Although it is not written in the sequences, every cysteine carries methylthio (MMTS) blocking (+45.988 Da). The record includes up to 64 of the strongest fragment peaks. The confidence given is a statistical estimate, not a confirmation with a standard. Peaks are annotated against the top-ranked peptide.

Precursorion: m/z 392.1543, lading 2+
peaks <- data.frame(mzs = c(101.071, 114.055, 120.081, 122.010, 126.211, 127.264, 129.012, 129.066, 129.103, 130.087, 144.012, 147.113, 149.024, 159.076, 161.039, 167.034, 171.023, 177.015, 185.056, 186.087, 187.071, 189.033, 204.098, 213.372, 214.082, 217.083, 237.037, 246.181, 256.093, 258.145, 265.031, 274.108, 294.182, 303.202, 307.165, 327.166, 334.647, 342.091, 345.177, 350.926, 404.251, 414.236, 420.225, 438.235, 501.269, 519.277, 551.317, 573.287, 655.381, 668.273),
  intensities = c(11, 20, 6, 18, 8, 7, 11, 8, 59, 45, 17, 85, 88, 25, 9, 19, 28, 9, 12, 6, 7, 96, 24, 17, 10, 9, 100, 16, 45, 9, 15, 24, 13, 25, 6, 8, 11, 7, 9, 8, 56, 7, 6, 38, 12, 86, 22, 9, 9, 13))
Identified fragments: y1-H2O = 129.103, y1-NH3 = 130.087, y1 = 147.113, a2 = 237.037, y2 = 246.181, internal TGV = 258.145, b2 = 265.031, y3 = 303.202, y4 = 404.251, y5-H2O = 501.269, y5 = 519.277, y6 = 668.273
ID: DCDTGVK
Estimated probability: 99%
Modified residues: only the fixed ones
Calculated monoisotopic mass: 782.2939 Da
Error: +0.2 ppm
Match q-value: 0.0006
Protein match: Collagen alpha-2(IV) chain (Col4a2, P08122)
Residues: 655-661
Stretches of unproven order: none

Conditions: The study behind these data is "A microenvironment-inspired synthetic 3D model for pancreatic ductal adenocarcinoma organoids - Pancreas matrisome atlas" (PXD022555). Organism: Mus musculus. Atlas of the normal mouse pancreas matrisome, built to inform a synthetic 3D matrix for pancreatic ductal adenocarcinoma organoids. Extracellular matrix proteins from normal pancreata of 10 C57BL/6 mice were profiled by label-free LC-MS/MS. Sample conditions: strain: C57BL/6; material: pancreas; health: normal; extract: extracellular matrix proteins. Enzyme used for proteolysis: trypsin. Instrument used: Q Exactive HF-X.